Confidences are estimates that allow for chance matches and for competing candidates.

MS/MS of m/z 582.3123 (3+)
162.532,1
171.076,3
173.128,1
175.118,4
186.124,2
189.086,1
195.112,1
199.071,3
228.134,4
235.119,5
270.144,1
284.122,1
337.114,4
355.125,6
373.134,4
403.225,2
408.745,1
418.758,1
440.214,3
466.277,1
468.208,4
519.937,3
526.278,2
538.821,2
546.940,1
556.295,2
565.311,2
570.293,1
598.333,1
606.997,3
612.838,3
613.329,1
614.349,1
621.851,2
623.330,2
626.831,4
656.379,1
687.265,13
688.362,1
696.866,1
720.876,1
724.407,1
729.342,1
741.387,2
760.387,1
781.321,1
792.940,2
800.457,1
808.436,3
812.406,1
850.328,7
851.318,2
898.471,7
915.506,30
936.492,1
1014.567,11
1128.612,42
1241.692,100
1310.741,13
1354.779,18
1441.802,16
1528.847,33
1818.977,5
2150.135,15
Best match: ESSSILNVPGESTLRR
Probability correct: 0.99
Mods: none; Elemental formula: C72H125N23O27; Calculated monoisotopic mass: 1743.9115 Da; Precursor mass error: +2.0 ppm; Backbone bonds with an ion: 9 of 15; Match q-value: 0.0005
Peaks accounted for: 1241.692 is y11, 1128.612 is y10, 1528.847 is y14, 915.506 is y8, 1354.779 is y12, 1441.802 is y13, 1014.567 is y9, 898.471 is y8-NH3, 373.134 is b4-H2O, 228.134 is internal LN, 175.118 is y1, 612.838 is y11-NH3^2+, 808.436 is y15^2+, 199.071 is b2-H2O, 556.295 is y10-NH3^2+, 812.406 is b8-H2O, 189.086 is a2, 284.122 is internal PGE

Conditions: Source organism: Carassius carassius. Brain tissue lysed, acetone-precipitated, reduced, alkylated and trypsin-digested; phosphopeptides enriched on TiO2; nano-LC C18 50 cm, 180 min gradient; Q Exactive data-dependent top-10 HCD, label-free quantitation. The sample: material: brain; extract: phosphopeptides (TiO2 enrichment). Digestion of the proteins employed trypsin. The peptides were measured on Q Exactive.